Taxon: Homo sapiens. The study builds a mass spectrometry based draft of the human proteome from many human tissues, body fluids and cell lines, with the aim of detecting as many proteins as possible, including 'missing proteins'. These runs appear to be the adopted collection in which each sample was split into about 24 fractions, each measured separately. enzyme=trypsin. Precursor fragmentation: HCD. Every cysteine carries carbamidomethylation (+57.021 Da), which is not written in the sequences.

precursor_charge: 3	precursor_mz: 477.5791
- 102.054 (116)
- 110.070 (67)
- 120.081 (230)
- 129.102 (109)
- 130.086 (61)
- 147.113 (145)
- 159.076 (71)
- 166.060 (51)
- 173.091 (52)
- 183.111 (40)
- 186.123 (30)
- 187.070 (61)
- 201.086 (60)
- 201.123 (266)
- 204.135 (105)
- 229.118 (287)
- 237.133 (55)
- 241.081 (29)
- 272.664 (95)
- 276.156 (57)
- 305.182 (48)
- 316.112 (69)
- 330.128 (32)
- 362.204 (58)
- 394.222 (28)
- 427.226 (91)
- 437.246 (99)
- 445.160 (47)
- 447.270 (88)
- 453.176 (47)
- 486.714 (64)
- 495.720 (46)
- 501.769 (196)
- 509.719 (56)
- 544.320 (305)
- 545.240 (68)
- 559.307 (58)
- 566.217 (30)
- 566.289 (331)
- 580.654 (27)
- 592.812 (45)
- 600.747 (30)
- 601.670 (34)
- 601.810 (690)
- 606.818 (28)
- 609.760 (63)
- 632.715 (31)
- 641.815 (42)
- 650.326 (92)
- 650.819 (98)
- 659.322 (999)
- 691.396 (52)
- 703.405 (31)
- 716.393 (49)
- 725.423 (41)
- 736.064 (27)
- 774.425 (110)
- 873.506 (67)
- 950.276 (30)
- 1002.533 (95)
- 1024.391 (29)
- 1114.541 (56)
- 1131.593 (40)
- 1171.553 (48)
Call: LDAEEVARGQGTGK (very strong, 99%)
Bonds covered: 10 of 13
Source protein: NADPH:adrenodoxin oxidoreductase, mitochondrial (FDXR, P22570)
Position in protein: 461-474
Species: Homo sapiens
Fragment matches:
imm E: 102.054
y1-H2O: 129.102
y1-NH3: 130.086
y1: 147.113
int GT: 159.076
y4-NH3++: 173.091
y2-H2O: 186.123
int DA: 187.070
int AE: 201.086
a2: 201.123
y2: 204.135
b2: 229.118
y3: 305.182
int DAE: 316.112
int AEE: 330.128
y4: 362.204
y9++: 437.246
int DAEE: 445.160
y10++: 501.769
y11++: 566.289
y12++: 601.810
y13++: 659.322
y8: 774.425
y10: 1002.533
y11-NH3: 1114.541